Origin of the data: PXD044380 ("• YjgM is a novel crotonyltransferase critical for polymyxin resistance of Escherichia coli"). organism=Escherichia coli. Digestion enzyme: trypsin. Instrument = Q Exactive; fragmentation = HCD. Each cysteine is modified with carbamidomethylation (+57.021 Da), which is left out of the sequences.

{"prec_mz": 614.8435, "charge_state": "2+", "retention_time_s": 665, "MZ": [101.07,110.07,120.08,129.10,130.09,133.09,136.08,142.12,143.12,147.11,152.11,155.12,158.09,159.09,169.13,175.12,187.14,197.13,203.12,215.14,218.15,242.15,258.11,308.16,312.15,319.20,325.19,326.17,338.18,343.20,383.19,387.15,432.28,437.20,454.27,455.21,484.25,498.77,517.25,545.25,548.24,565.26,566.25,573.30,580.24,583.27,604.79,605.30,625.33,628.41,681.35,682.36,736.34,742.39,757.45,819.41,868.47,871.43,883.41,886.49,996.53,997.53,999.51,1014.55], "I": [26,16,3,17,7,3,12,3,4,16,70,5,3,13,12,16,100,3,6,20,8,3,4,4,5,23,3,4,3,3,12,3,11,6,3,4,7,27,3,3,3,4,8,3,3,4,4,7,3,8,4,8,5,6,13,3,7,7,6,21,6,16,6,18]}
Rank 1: TLQEEK(+68.03)ITAK (99%)
Theoretical neutral mass: 1227.6711 Da | Precursor mass error: +1.1 ppm | Cleavages seen: 8 of 9 | Organism: Escherichia coli
Peak assignments:
* 101.07 = imm(Q)
* 129.10 = y1-H2O
* 130.09 = y1-NH3
* 147.11 = y1
* 187.14 = a2
* 197.13 = b2-H2O
* 215.14 = b2
* 218.15 = y2
* 242.15 = internal LQ
* 258.11 = internal QE
* 319.20 = y3
* 325.19 = b3-H2O
* 326.17 = b3-NH3
* 343.20 = b3
* 387.15 = internal QEE
* 432.28 = y4
* 455.21 = b4-NH3
* 498.77 = y8-H2O++
* 583.27 = b5-H2O
* 628.41 = y5
* 757.45 = y6
* 886.49 = y7
* 996.53 = y8-H2O
* 997.53 = y8-NH3
* 1014.55 = y8